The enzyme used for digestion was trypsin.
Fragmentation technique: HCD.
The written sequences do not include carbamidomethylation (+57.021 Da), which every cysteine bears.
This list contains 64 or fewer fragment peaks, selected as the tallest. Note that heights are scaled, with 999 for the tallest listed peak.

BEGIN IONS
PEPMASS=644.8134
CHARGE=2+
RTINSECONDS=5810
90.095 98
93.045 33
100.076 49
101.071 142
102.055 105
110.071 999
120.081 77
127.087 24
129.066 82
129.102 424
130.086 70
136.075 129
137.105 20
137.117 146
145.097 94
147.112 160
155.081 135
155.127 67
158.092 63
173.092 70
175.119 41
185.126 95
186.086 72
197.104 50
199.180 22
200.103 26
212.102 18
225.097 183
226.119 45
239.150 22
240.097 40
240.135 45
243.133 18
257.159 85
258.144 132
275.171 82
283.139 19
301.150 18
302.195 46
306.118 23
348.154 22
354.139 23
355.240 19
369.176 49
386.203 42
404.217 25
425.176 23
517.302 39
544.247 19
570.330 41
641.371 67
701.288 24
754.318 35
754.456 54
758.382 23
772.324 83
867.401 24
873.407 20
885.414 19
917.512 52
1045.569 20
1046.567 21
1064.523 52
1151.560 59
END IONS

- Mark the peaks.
  147.11 = y1 +K; 275.17 = y2 +Q; 404.22 = y3 +Q(deam); 517.30 = y4 +L; 1064.52 = y9; 1151.56 = y10 +S; 225.10 = b2 +HS; 354.14 = b3 +E; 425.18 = b4 +A; 701.29 = b6 +FE; 772.32 = b7 +A; 885.41 = b8 +L; 129.10 = y1-H2O; 130.09 = y1-NH3; 257.16 = y2-H2O; 258.14 = y2-NH3; 386.20 = y3-H2O; 754.32 = b7-H2O; 867.40 = b8-H2O; 197.10 = a2; 185.13 = internal AL; 243.13 = internal LQ(deam); 348.15 = internal EAF; 101.07 = immonium Q; 102.06 = immonium E; 110.07 = immonium H; 120.08 = immonium F

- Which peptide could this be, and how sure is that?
    HSEAFEALQ(deam)QK (secure)

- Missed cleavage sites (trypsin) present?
  Zero.

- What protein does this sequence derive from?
  Cytoskeleton-associated protein 4 (CKAP4, Q07065), residues 395 to 405.